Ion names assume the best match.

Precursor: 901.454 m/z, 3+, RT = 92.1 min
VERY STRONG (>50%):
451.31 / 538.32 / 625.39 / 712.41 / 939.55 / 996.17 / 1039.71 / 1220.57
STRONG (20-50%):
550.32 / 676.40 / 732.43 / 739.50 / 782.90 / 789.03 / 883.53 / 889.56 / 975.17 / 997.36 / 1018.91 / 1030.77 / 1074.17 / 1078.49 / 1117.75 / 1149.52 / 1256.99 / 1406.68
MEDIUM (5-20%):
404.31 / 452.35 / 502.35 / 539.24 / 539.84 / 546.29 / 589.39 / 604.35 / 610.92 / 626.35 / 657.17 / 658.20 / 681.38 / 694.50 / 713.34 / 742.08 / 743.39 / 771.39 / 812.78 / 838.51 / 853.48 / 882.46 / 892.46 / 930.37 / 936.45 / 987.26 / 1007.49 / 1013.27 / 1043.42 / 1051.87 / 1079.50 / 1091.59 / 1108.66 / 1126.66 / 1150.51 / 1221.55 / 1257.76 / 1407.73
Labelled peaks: 404.31 = b1, 451.31 = y1, 452.35 = y1 M+1, 538.32 = y2, 539.24 = y2 M+1, 604.35 = b3, 625.39 = y3, 626.35 = y3 M+1, 712.41 = y4, 732.43 = b13(2+), 742.08 = y12(2+), 789.03 = b14(2+), 812.78 = y14(2+), 853.48 = b15(2+), 882.46 = y6, 930.37 = b17-H2O(2+), 936.45 = b6, 939.55 = b17(2+), 996.17 = b18(2+), 1007.49 = b7, 1039.71 = b19(2+), 1074.17 = b20-H2O(2+), 1078.49 = b8, 1079.50 = b8 M+1, 1126.66 = y8 or b21(2+), 1149.52 = b9, 1150.51 = b9 M+1, 1220.57 = b10, 1221.55 = b10 M+1, 1406.68 = b12, 1407.73 = b12 M+1
What it could be:
  [TMTpro]-VAEN[Deamidated]GC[Carbamidomethyl]AAAAGEGLEDGLSSSK[TMTpro] | strong
PTMs: a TMTpro tag on the N-terminus, deamidation on N4, carbamidomethylation on C6 and a TMTpro tag on K22 | Elemental formula: C99[13C]14H186N26[15N]4O43S | Calculated mass: 2701.3362 Da | Share of listed intensity explained: 61% | Cleavages seen: 17 of 21 | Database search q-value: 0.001 | Source protein: RCG19966 (Tspyl4, F7EPM0) | Location: 70-91 | Species: Rattus norvegicus | Measured neutral mass: 2701.340 Da

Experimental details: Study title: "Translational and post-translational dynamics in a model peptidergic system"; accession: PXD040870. Sample origin: Rattus norvegicus. Recorded for this sample: strain: Sprague Dawley; material: supraoptic nucleus (neuronal cell bodies); group: treatments mixed within TMT plex: control and 48 h water deprivation; fraction: 13. Proteolysis was carried out with trypsin. Tandem mass spectra were obtained on Orbitrap Fusion Lumos by means of CID fragmentation. Expect fragment mass errors of up to 0.5 m/z.